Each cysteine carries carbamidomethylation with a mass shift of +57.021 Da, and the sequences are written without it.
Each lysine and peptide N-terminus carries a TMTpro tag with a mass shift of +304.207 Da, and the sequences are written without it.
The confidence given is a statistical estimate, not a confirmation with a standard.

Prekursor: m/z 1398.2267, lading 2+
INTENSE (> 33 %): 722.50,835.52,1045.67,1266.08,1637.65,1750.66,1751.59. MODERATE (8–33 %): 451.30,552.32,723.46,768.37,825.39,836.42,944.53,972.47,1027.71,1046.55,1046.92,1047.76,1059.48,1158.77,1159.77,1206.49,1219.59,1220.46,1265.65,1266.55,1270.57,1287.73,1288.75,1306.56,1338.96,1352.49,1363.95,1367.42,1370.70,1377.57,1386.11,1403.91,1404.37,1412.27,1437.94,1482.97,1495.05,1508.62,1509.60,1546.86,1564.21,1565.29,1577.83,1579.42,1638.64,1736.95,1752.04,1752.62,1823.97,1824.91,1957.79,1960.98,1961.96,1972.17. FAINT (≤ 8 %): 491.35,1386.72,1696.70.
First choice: WNYGFSCSSDELPILGLTK
Estimated confidence: 99%
Other candidates: none
Elemental formula: C115[13C]14H197N25[15N]4O37S; Intensity explained: 63%; Bond coverage: 14 of 18; Stretches of unproven order: N2-Y3, S9-D10, P13-I14, G16-L17
Explained peaks: y1 451.30, b1 491.35, y2 552.32, y4 722.50, y4 iso1 723.46, b3 768.37, b4 825.39, y5 835.52, y5 iso1 836.42, a5 944.53, b5 972.47, y7-H2O 1027.71, y7 1045.67, y7 iso1 1046.55, b6 1059.48, y8 1158.77, b7 1219.59, b7 iso1 1220.46, y9 1287.73, y9 iso1 1288.75, b8 1306.56, b10 1508.62, b10 iso1 1509.60, b11 1637.65, b11 iso1 1638.64, y13 1736.95, b12 1750.66, b12 iso1 1751.59, y14 1823.97, y14 iso1 1824.91, b14 1960.98, b14 iso1 1961.96

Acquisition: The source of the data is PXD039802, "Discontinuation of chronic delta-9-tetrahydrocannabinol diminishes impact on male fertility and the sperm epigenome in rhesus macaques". Material from Macaca mulatta was analysed. Seminal fluid proteins digested on S-Trap micro with trypsin, labelled with TMTpro 18-plex in two plexes with pooled references; 2D reversed-phase fractionation (20 fractions), 140-min LC, Orbitrap Fusion SPS-MS3. The sample: run type: fraction series; material: seminal fluid; mixed conditions: pre-THC, moderate THC, heavy THC and post-discontinuation samples plus pooled reference. Proteolysis: trypsin. Mass spectrometer: Orbitrap Fusion. MS2 resolution: low (0.5 m/z tolerance).